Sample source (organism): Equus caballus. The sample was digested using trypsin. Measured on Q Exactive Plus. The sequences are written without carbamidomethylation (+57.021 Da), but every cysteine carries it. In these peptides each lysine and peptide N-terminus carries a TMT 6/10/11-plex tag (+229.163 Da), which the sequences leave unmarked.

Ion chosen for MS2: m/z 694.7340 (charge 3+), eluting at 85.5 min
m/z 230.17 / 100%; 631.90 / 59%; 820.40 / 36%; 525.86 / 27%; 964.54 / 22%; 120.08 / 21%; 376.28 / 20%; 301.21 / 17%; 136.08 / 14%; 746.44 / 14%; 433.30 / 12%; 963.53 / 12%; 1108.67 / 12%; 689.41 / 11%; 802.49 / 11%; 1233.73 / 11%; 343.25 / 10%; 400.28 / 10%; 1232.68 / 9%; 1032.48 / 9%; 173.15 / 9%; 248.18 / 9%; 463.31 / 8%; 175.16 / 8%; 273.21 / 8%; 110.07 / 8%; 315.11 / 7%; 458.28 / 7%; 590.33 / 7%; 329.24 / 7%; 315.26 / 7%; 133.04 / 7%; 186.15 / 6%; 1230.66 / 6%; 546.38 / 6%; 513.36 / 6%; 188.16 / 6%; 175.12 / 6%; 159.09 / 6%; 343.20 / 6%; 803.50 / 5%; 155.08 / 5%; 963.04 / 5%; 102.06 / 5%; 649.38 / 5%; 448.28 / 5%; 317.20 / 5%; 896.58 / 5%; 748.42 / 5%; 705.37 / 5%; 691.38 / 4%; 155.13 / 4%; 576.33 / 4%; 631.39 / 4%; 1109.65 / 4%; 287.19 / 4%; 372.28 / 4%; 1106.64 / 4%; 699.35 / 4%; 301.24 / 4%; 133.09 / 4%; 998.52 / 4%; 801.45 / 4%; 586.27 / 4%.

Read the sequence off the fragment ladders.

Precursor m/z 694.7340, charge 3+, neutral mass 2081.180 Da.

We read the y series from the C-terminus, starting from water plus a proton (19.018):
y1 376.28: +357.26 = K(+229.16)
y2 433.30: +57.02 = G
y3 546.38: +113.08 = L/I
Final y -> MH+: 1535.81 = an unassigned stretch

Beginning at a proton (1.007), read the b ions from the N-terminus:
b1 301.21: +300.20 = A with the terminal +229.16
b2 448.28: +147.07 = F
b3 576.33: +128.05 = Q
b4 705.37: +129.04 = E
b5 820.40: +115.03 = D
b7 1032.48: +212.08 = possibly D + P (order not shown)

b 1032.48 plus y 546.38 differs from the neutral mass plus two protons by 504.33 = possibly F + K(+229.16) (order not shown)

Together the steps give AFQED<gap 212.08><gap 504.33>LGK, with each open stretch written as its mass. Mass does not tell L from I, so L stands for either.

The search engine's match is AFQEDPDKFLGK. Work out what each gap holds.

Gap 212.08 -> PD (212.080)
Gap 504.33 -> K(+229.16)F (504.326)
The whole peptide comes to 2081.177 Da, against 2081.180 measured.

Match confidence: very high
Peak annotations:
  102.06 imm. E
  120.08 imm. F
  230.17 whole tag
  273.21 a1
  301.21 b1
  376.28 y1
  433.30 y2
  448.28 b2
  525.86 y5(2+)
  546.38 y3
  576.33 b3
  631.90 y7(2+)
  689.41 y8(2+)
  705.37 b4
  820.40 b5
  1032.48 b7